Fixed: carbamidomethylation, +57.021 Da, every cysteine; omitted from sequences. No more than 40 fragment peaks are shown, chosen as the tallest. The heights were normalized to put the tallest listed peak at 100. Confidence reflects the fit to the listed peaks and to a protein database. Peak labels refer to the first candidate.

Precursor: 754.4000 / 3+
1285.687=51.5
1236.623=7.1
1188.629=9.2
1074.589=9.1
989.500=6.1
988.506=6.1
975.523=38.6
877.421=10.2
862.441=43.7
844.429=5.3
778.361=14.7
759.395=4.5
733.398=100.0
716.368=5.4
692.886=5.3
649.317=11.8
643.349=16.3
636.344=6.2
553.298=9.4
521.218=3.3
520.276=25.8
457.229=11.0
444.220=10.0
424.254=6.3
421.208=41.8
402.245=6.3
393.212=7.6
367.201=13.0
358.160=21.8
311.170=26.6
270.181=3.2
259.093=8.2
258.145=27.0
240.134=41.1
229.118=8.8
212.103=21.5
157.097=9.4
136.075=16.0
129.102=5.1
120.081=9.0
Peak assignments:
402.245 y4
636.344 y6 +SF
733.398 y7 +P
367.201 y7 2+
862.441 y8 +E
975.523 y9 +I
1074.589 y10 +V
1188.629 y11 +N
1285.687 y12 +P
643.349 y12 2+
692.886 y13 2+ +V
258.145 b2 +(+43.01)-TL
421.208 b3 +Y
520.276 b4 +V
649.317 b5 +E
778.361 b6 +E
877.421 b7 +V
716.368 y7-NH3
844.429 y8-H2O
240.134 b2-H2O
393.212 a3
212.103 int PN
229.118 int VE
259.093 int EE
311.170 int VPN
358.160 int VEE
424.254 int PNVI
457.229 int VEEV
553.298 int PNVIE
120.081 Imm-F
136.075 Imm-Y
Plausible peptides: {"(+43.01)-TLYVEEVVPNVIEPSFGLGR": "99%"}
PTMs: carbamylation on the N-terminus; Calculated mass: 2260.1739 Da; Precursor mass error: +1.9 ppm; Matched intensity: 92%; Bond coverage: 14 of 19; Protein's organism: Homo sapiens

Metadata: Sample: Homo sapiens. Recorded for this sample: run type: fraction series; strain: HEK293; material: cells; fraction: 03. Proteolytic enzyme: trypsin. Method used for fragmentation: HCD.